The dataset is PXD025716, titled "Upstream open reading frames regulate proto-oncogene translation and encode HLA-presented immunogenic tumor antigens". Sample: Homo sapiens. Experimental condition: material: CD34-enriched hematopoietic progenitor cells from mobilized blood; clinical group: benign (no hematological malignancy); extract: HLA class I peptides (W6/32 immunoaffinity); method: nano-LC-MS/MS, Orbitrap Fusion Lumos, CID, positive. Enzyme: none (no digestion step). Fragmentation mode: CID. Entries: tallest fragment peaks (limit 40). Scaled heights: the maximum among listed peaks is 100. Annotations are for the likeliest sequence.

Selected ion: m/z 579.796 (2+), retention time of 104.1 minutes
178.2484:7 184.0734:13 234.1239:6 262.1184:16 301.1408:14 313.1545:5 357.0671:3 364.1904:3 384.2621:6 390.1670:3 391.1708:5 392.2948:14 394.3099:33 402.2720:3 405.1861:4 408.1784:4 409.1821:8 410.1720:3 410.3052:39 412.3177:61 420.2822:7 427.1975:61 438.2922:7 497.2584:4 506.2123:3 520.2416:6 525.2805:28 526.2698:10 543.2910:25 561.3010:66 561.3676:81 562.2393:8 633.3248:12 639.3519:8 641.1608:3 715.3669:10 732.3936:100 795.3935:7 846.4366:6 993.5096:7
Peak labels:
313.1545	y2
427.1975	y3
526.2698	y4
639.3519	y5
520.2416	b4
633.3248	b5
732.3936	b6
846.4366	b7
993.5096	b8
410.1720	y3-17
715.3669	b6-17
Peptide call: EYNILVNFF
Chance of being right: 0.98
Also possible: none
Calculated mass: 1157.5757 Da | Explained intensity: 32% | Cleavages seen: 5 of 8 | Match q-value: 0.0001 | Observed mass: 1157.577 Da | Residues whose order the peaks leave open: E1-I4